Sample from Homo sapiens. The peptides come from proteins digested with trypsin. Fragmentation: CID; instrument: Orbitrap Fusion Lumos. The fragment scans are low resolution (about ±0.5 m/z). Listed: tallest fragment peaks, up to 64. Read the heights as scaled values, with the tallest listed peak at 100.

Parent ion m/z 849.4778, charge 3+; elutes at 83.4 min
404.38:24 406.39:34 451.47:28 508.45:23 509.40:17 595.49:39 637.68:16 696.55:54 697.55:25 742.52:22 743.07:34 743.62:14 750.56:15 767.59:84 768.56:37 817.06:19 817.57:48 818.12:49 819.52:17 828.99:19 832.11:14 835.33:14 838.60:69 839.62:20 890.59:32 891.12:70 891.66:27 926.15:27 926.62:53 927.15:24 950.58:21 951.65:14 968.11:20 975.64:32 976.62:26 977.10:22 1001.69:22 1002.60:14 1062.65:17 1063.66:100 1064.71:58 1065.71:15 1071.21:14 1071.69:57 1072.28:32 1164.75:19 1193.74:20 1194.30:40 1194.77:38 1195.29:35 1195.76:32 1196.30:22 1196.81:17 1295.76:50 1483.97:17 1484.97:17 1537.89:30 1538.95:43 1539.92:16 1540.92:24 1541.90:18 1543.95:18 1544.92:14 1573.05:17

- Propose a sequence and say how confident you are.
  [+304.2071]-TPC[+57.0215]SSLLPLLNAHAATSGK[+304.2071] (confidence 99%)

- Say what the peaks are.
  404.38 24 none
406.39 34 b1
451.47 28 y1
508.45 23 y2
509.40 17 none
595.49 39 y3
637.68 16 y10(2+) or b9(2+)
696.55 54 y4
697.55 25 y4+i
742.52 22 none
743.07 34 none
743.62 14 none
750.56 15 b4 or y5-NH3
767.59 84 y5
768.56 37 y5+i
817.06 19 none
817.57 48 none
818.12 49 none
819.52 17 b5-H2O
828.99 19 none
832.11 14 none
835.33 14 none
838.60 69 y6
839.62 20 y6+i
890.59 32 b14(2+)
891.12 70 none
891.66 27 none
926.15 27 b15(2+)
926.62 53 none
927.15 24 none
950.58 21 b6
951.65 14 b6+i
968.11 20 none
975.64 32 y7
976.62 26 none
977.10 22 none
1001.69 22 none
1002.60 14 none
1062.65 17 none
1063.66 100 b7
1064.71 58 b7+i
1065.71 15 none
1071.21 14 y18(2+)
1071.69 57 none
1072.28 32 none
1164.75 19 none
1193.74 20 none
1194.30 40 none
1194.77 38 none
1195.29 35 none
1195.76 32 none
1196.30 22 none
1196.81 17 none
1295.76 50 none
1483.97 17 y12
1484.97 17 y12+i
1537.89 30 none
1538.95 43 none
1539.92 16 none
1540.92 24 none
1541.90 18 none
1543.95 18 none
1544.92 14 none
1573.05 17 none

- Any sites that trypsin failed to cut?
  No site was missed.